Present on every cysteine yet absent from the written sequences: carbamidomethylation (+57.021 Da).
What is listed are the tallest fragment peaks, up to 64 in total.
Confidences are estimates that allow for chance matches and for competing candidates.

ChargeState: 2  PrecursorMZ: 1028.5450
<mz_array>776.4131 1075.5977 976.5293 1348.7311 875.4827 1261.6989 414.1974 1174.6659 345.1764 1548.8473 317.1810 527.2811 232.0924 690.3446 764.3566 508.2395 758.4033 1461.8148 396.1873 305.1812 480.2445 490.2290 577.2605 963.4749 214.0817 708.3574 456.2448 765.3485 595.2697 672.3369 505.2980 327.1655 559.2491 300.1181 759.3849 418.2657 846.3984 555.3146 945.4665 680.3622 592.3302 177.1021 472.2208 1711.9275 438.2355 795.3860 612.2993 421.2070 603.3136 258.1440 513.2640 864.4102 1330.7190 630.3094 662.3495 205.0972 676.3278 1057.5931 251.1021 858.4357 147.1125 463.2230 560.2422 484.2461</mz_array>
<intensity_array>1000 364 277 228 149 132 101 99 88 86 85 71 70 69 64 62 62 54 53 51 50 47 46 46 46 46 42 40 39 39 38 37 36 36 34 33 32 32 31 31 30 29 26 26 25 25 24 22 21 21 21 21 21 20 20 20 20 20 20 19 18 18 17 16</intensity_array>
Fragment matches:
m/z 147.1125: y(1) +K
m/z 305.1812: y(3) +GT
m/z 418.2657: y(4) +L
m/z 505.2980: y(5) +S
m/z 592.3302: y(6) +S
m/z 776.4131: y(8) +PS
m/z 875.4827: y(9) +V
m/z 976.5293: y(10) +T
m/z 1075.5977: y(11) +V
m/z 1174.6659: y(12) +V
m/z 1261.6989: y(13) +S
m/z 1348.7311: y(14) +S
m/z 1461.8148: y(15) +L
m/z 1548.8473: y(16) +S
m/z 232.0924: b(3) +SSG
m/z 345.1764: b(4) +L
m/z 508.2395: b(5) +Y
m/z 595.2697: b(6) +S
m/z 708.3574: b(7) +L
m/z 795.3860: b(8) +S
m/z 758.4033: y(8)-H2O
m/z 759.3849: y(8)-NH3
m/z 1057.5931: y(11)-H2O
m/z 1330.7190: y(14)-H2O
m/z 214.0817: b(3)-H2O
m/z 327.1655: b(4)-H2O
m/z 490.2290: b(5)-H2O
m/z 577.2605: b(6)-H2O
m/z 690.3446: b(7)-H2O
m/z 864.4102: b(9)-H2O
m/z 963.4749: b(10)-H2O
m/z 317.1810: a(4)
m/z 480.2445: a(5)
m/z 680.3622: a(7)
m/z 251.1021: int. YS
m/z 258.1440: int. SGL
m/z 421.2070: int. SGLY
Suggested sequence: SSGLYSLSSVVTVPSSSLGTK (confidence 0.99)
Mods: none; Cleavages seen: 16 of 20; From protein: Immunoglobulin heavy constant gamma 4 (IGHG4, P01861); Residues: 59-79; Protein's organism: Homo sapiens; Measured neutral mass: 2055.075 Da; Order taken from the database: S1-G3, P14-S15, G19-T20

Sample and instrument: The analysed material came from Homo sapiens. Conditions of this sample: material: serum antibodies; extract: desmoglein affinity-purified (bound) fraction; method: LC-MS/MS, Q Exactive Plus. For these spectra the fragmentation method was HCD.